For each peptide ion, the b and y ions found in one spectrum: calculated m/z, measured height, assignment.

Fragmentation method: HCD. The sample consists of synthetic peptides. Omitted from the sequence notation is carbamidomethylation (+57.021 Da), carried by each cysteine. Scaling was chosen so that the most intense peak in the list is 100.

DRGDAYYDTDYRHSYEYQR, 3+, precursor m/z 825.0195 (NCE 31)
175.119 8 y1
272.135 2 b2
329.157 1 b3
444.184 10 b4
466.241 6 y3
491.723 2 y7++
515.221 2 b5
569.773 2 y8++
651.305 100 y9++
678.284 2 b6
746.310 3 b12++
758.347 2 y5
759.342 25 y11++
841.348 4 b7
845.379 5 y6
858.356 1 b14++
898.387 3 y13++
956.374 15 b8
979.919 2 y14++
982.438 8 y7
1015.437 10 y15++
1057.422 4 b9
1101.462 7 y17++
1149.970 3 b18++
1172.449 29 b10

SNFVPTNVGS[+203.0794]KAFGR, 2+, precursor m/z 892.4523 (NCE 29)
202.082 35 b2
232.140 2 y2
349.151 100 b3
379.209 1 y3
448.219 19 b4
450.246 3 y4
668.846 30 y11++
718.381 4 y12++
791.915 1 y13++
859.431 1 b8
925.474 8 y7
1024.542 3 y8
1138.585 3 y9
1239.633 3 y10
1336.686 93 y11
1435.754 4 y12

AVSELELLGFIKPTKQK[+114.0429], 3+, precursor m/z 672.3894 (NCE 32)
171.113 47 b2
258.145 15 b3
261.156 24 y1
387.187 8 b4
389.214 8 y2
422.256 4 y6++
500.271 3 b5
517.309 7 y3
552.332 5 y8++
580.843 23 y9++
618.357 5 y4
629.314 5 b6
637.385 31 y10++
693.927 36 y11++
715.410 73 y5
742.398 7 b7
749.929 8 b14++
758.448 46 y12++
814.990 50 y13++
843.505 33 y6
879.512 14 y14++
923.028 100 y15++
956.589 21 y7
1059.572 8 b10
1103.657 11 y8
1160.679 50 y9
1273.763 20 y10
1386.847 8 y11
1515.889 3 y12

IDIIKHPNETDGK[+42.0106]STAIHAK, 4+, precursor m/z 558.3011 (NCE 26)
147.113 13 y1
218.150 6 y2
229.118 30 b2
270.169 5 y5++
320.692 13 y6++
342.202 14 b3
355.209 17 y3
364.208 25 y7++
455.286 4 b4
468.293 25 y4
477.772 13 y9++
504.255 44 y14+++
530.942 4 b14+++
539.330 45 y5
592.639 14 y16+++
630.334 27 y17+++
638.830 21 b11++
640.378 51 y6
667.341 28 b12++
668.029 64 y18+++
706.371 100 y19+++
720.440 6 b6
727.410 100 y7
752.394 38 b13++
755.878 18 y14++
795.910 14 b14++
824.408 13 y15++
888.455 5 y16++

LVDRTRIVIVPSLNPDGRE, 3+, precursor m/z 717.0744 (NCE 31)
361.183 100 y3
492.741 12 y9++
533.840 12 b9++
573.263 12 y5
583.374 38 b10++
788.980 25 b14++
895.020 75 b16++
984.474 38 y9